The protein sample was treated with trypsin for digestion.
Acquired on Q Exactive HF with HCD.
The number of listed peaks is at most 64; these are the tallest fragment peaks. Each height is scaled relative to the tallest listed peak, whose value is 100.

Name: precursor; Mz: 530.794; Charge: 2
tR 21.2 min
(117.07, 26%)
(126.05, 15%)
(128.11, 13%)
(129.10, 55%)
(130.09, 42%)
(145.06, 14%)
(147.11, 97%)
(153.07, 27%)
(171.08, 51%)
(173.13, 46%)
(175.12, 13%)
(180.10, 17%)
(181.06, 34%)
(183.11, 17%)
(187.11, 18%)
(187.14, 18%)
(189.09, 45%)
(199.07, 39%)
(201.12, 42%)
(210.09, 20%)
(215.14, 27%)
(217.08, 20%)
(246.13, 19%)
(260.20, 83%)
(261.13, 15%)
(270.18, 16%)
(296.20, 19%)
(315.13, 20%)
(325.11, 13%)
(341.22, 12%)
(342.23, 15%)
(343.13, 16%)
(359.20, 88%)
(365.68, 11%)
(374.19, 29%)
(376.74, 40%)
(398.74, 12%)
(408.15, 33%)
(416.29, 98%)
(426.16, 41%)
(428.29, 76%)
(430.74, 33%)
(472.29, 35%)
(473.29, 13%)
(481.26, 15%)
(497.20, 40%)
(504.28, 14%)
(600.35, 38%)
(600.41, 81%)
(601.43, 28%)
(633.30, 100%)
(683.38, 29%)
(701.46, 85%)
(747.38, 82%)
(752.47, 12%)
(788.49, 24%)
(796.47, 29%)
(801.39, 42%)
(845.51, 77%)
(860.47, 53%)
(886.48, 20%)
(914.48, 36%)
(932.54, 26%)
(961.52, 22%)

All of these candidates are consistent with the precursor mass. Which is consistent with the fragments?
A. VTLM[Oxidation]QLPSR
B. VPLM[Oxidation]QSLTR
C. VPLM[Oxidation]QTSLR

The answer is A, VTLM[Oxidation]QLPSR. The b and y ion matches total 12 for A, 4 for B and 4 for C.

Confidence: 99%
Peak annotations: 173.13 (a2), 175.12 (y1), 183.11 (b2-H2O), 201.12 (b2), 296.20 (b3-H2O), 359.20 (y3), 365.68 (y6-NH3^2), 374.19 (y6^2), 398.74 (y7-CH4SO^2), 430.74 (y7^2), 472.29 (y4), 481.26 (y8^2), 600.35 (y5), 747.38 (y6), 796.47 (y7-CH4SO), 860.47 (y7), 886.48 (b8), 961.52 (y8)